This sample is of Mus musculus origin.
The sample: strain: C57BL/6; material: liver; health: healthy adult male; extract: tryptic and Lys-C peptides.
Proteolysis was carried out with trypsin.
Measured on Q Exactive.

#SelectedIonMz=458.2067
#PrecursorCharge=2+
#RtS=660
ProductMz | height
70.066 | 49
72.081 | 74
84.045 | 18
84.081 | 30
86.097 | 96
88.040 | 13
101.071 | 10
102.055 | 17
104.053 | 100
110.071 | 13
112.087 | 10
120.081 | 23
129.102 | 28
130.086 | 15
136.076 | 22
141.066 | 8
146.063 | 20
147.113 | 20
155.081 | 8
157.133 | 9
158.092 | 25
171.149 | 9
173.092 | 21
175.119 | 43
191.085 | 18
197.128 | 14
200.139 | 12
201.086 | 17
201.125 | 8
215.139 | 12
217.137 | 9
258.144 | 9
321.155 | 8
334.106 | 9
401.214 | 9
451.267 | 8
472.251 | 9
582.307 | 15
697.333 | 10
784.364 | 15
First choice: MSDMIYR (prob. 0.99)
Elemental formula: C38H62N10O12S2
Intensity explained: 46%
Bonds covered: 5 of 6
Matched peaks:
175.119	y1 +R
451.267	y3 +IY
582.307	y4 +M
697.333	y5 +D
784.364	y6 +S
334.106	b3 +MSD
158.092	y1-NH3
321.155	y2-NH3
191.085	a2
86.097	immonium L/I
88.040	immonium D
104.053	immonium M
112.087	immonium R-NH3
136.076	immonium Y